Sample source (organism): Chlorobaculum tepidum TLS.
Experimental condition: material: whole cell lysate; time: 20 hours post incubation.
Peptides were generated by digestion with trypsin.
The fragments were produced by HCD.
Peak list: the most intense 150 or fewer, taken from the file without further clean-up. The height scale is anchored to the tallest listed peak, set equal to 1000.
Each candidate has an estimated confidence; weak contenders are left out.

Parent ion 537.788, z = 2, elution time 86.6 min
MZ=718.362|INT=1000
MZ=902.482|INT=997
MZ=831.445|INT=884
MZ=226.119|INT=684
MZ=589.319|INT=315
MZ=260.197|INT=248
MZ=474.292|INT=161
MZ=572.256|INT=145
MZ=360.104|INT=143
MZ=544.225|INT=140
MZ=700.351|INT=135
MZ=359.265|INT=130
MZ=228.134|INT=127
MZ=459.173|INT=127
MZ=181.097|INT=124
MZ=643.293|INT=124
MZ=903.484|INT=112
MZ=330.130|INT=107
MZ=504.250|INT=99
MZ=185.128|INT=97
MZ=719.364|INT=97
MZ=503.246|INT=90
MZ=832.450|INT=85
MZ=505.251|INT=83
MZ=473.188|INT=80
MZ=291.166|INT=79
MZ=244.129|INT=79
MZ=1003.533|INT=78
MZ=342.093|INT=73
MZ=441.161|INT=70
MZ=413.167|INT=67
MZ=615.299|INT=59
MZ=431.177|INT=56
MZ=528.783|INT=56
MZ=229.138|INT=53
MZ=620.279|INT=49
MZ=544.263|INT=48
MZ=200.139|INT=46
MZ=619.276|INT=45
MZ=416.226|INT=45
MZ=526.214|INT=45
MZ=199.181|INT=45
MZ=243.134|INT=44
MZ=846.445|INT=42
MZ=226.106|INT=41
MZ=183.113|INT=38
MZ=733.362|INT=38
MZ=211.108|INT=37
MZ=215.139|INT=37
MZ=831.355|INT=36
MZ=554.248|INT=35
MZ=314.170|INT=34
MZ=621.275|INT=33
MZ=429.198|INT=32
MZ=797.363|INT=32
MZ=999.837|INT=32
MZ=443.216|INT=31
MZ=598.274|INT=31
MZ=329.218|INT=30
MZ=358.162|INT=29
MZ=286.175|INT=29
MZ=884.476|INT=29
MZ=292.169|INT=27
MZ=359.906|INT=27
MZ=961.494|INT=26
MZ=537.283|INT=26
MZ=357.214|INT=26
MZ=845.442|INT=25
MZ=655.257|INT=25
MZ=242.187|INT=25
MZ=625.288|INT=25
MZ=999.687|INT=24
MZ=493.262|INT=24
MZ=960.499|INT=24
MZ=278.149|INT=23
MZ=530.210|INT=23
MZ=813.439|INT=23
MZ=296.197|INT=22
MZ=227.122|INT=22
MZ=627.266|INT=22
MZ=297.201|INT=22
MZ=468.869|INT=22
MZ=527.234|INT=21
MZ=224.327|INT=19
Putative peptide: ATALEDDVLK (99%)
Modified residues: none; Share of listed intensity explained: 72%; Backbone bonds with an ion: 8 of 9; Source protein: Outer membrane lipoprotein BamD-like domain-containing protein (CT0017, Q8KGF1); Location: 147-156; Species: Chlorobaculum tepidum; Neutral mass: 1073.561 Da
Matched peaks: 185.128 = int AL, 215.139 = int LE-CO, 226.119 = b3-H2O, 227.122 = b3-H2O M+1, 242.187 = y2-H2O, 243.134 = int LE, 244.129 = b3, 260.197 = y2, 286.175 = int TAL, 314.170 = int ALE, 329.218 = a4, 330.130 = int DDV, 342.093 = int EDD-H2O, 357.214 = b4, 358.162 = int LED, 359.265 = y3, 360.104 = int EDD, 416.226 = y7^2, 429.198 = int ALED, 443.216 = int DDVL, 459.173 = int EDDV, 473.188 = int LEDD, 474.292 = y4, 493.262 = y9-H2O^2, 528.783 = prec-H2O^2, 589.319 = y5, 700.351 = y6-H2O, 718.362 = y6, 719.364 = y6 M+1, 797.363 = b8-H2O, 813.439 = y7-H2O, 831.445 = y7, 832.450 = y7 M+1, 884.476 = y8-H2O, 902.482 = y8, 903.484 = y8 M+1, 1003.533 = y9